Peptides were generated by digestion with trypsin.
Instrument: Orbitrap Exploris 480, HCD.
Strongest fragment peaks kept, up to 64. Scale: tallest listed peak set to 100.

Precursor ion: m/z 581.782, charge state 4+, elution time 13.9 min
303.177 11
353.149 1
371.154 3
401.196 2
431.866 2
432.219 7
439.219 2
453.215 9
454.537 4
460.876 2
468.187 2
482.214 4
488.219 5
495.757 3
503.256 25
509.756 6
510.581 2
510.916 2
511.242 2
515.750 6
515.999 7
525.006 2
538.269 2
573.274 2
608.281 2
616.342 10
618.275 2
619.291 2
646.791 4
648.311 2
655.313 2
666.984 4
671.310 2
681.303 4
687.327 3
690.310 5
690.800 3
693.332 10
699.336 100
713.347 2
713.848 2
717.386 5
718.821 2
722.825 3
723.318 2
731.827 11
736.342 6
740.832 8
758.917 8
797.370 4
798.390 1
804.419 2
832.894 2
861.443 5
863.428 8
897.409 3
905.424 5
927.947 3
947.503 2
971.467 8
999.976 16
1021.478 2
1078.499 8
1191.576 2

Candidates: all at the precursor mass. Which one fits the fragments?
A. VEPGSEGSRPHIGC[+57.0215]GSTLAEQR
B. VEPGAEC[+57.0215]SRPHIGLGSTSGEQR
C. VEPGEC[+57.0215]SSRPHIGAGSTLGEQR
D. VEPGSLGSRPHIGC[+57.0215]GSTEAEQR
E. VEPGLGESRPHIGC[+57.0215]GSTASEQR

(A)
In terms of matched b and y ions, the counts are 18 for A, 6 for B, 6 for C, 8 for D and 6 for E.

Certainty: 0.99
Fragment annotation:
y20+++ 699.336
y4 503.256
y19++ 999.976
y2 303.177
y5 616.342
y10 1078.499
y16++ 863.428
y18++ 971.467
y3 432.219
y8 861.443
y6 717.386
y19+++ 666.984
y17++ 927.947
internal EPGS 371.154
y9 1021.478
y13++ isotope 713.848
y13++ 713.347
y7 804.419
y11 1191.576
y9++ 511.242